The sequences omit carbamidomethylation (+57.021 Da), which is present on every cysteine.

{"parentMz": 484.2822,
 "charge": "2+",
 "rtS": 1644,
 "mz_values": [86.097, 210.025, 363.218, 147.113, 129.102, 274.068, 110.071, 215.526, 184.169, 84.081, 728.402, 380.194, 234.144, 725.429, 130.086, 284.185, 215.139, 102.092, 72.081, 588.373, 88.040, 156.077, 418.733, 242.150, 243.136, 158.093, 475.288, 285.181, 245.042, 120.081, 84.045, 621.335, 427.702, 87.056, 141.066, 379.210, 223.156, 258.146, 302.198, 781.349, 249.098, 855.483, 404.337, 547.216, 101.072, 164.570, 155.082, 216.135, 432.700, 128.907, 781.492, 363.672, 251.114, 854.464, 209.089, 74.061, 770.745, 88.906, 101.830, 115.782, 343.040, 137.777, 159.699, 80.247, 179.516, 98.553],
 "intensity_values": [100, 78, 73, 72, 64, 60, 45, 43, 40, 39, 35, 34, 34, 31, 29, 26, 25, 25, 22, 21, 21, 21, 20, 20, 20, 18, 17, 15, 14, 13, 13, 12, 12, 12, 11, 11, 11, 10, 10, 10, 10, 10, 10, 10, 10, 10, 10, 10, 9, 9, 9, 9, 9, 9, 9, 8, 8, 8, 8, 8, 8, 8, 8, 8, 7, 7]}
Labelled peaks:
y(1)	147.11
y(2)	234.14
y(4)	475.29
y(5)	588.37
y(6)	725.43
y(6)++	363.22
y(7)	854.46
b(2)	243.14
b(3)	380.19
b(5)	621.34
y(1)-H2O	129.10
y(1)-NH3	130.09
y(2)-H2O	216.14
y(7)-H2O++	418.73
a(2)	215.14
internal-HIQ	379.21
immonium E-H2O	84.05
immonium K-NH3	84.08
immonium L/I	86.10
immonium Q	101.07
immonium H	110.07
Possible sequences:
* LEHIQISK [99%]
Modifications: none
Calculated monoisotopic mass: 966.5498 Da
Explained intensity: 49%
Backbone bonds with an ion: 7 of 7
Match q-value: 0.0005
Protein: Protein GIS4 (GIS4, Q04233)

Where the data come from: The sample derives from Saccharomyces cerevisiae. Study of how the Cdc5 kinase phosphorylates the nuclease Exo1 during meiotic recombination in budding yeast. TAP-tagged Exo1 was pulled down from synchronous ndt80-deleted meiotic cells after induction of CDC5, and the gel band was analysed to map phosphorylated residues. Conditions of this sample: strain: VBD2070; material: meiotic cells; genotype: ndt80 deletion, Exo1-TAP, inducible CDC5; treatment: CDC5 induction; time: 8 h 15 min in meiosis (1 h 15 min after CDC5 induction); medium: sporulation medium; extract: Exo1-TAP pull-down, excised gel band. Proteins were proteolysed with trypsin. Measured on Q Exactive HF-X (HCD).